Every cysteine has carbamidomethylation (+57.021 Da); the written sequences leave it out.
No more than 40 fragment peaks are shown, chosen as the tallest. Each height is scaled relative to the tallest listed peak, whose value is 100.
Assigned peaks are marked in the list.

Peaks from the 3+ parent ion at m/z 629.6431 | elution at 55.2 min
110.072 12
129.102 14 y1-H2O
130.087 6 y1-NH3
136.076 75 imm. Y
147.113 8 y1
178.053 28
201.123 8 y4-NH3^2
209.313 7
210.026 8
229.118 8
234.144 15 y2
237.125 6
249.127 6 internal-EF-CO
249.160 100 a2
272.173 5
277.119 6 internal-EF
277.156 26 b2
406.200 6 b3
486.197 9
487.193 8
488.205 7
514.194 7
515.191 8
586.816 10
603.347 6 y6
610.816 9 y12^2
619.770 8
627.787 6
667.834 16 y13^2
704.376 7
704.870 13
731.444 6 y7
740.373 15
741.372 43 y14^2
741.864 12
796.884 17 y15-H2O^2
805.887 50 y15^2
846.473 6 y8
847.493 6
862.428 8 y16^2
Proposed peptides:
#1 YIEFNSSEADKGQALSK (confidence 0.99)
Modifications: none
Elemental formula: C82H127N21O30
Precursor mass error: +0.9 ppm
Explained intensity: 69%
Bond coverage: 10 of 16
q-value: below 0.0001
Protein: HAD family hydrolase (BSQ49_00970, A0A3Q8CC13)
Protein positions: 188-204
Species: Liquorilactobacillus hordei
Precursor neutral mass: 1885.907 Da
Residues the ladder does not order: S6-A9, G12-L15

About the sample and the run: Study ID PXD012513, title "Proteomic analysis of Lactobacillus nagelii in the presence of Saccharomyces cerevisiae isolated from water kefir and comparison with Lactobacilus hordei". Sample details: organism: Liquorilactobacillus hordei; strain: TMW 1.1822; material: whole culture cells; treatment: none (single culture); time: 10 hour; medium: water kefir medium. Protein digestion was performed with trypsin. Data were collected with HCD fragmentation on Q Exactive HF.